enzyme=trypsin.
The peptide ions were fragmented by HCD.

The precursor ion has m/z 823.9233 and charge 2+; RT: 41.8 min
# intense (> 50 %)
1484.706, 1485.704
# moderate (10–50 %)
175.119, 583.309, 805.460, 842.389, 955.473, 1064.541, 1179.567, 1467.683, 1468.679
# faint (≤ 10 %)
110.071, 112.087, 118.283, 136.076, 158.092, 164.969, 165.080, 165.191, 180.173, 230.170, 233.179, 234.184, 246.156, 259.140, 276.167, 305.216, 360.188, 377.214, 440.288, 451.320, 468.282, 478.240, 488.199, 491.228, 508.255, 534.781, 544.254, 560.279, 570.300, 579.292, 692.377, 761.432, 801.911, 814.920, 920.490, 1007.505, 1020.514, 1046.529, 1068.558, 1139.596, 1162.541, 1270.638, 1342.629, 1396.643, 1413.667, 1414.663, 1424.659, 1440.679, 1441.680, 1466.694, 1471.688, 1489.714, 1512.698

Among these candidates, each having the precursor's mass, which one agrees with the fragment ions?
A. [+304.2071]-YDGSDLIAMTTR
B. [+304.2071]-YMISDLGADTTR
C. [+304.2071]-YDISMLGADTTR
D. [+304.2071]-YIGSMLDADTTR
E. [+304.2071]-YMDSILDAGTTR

Which one? A, [+304.2071]-YDGSDLIAMTTR.

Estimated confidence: 0.99
Explained peaks: 112.087: R-NH3 immonium, 136.076: Y immonium, 158.092: y1-NH3, 175.119: y1, 259.140: y2-NH3, 276.167: y2, 305.216: whole tag, 360.188: y3-NH3, 377.214: y3, 440.288: a1, 468.282: b1, 491.228: y4-NH3, 508.255: y4, 579.292: y5, 583.309: b2, 692.377: y6, 805.460: y7, 814.920: precursor-H2O^2+, 842.389: b5, 920.490: y8, 955.473: b6, 1046.529: y10-H2O, 1064.541: y10, 1068.558: b7, 1139.596: b8, 1162.541: y11-NH3, 1179.567: y11, 1270.638: b9